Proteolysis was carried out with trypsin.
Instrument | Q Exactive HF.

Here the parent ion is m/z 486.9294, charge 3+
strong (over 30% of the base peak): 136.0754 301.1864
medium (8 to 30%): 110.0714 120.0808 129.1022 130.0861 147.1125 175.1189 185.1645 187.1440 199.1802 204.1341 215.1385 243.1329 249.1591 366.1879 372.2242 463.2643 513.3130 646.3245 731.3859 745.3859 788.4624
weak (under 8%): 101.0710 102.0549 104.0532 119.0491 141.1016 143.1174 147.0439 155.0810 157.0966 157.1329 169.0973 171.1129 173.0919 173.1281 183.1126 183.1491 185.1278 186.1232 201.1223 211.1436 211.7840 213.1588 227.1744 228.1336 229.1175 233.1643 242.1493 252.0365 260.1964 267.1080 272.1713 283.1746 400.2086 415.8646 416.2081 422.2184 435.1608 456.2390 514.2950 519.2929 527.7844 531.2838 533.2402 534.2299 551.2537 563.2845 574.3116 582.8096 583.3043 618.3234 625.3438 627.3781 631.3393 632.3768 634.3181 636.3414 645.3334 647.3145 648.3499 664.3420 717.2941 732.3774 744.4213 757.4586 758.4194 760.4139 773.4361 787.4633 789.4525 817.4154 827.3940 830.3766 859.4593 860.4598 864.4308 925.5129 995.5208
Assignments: [(136.08, "immonium Y"), (301.19, "y3+"), (249.16, "a2+"), (129.10, "y1-H2O+"), (120.08, "immonium F"), (147.11, "y1+"), (204.13, "y2+"), (185.16, "int(VI-CO)"), (110.07, "immonium H"), (130.09, "y1-NH3+"), (788.46, "y8+"), (372.22, "y4+"), (463.26, "y9++"), (583.30, "y11-NH3++"), (519.29, "y5+"), (582.81, "y11-H2O++"), (283.17, "y3-H2O+"), (632.38, "y6+"), (101.07, "immonium Q"), (169.10, "int(AP)"), (213.16, "int(VI)"), (827.39, "b7+"), (242.15, "int(LQ)"), (648.35, "y12++"), (141.10, "int(AP-CO)"), (186.12, "y2-H2O+"), (155.08, "int(PG)"), (157.10, "int(GV)"), (925.51, "y9+"), (267.11, "int(EH)"), (102.05, "immonium E"), (527.78, "y10++")]
Top candidate: YLQEHGVIFAPGK 0.99
Calculated monoisotopic mass: 1457.7667 Da
Mass error: -0.2 ppm
Matched intensity: 54%
Bond coverage: 10 of 12
Precursor neutral mass: 1457.766 Da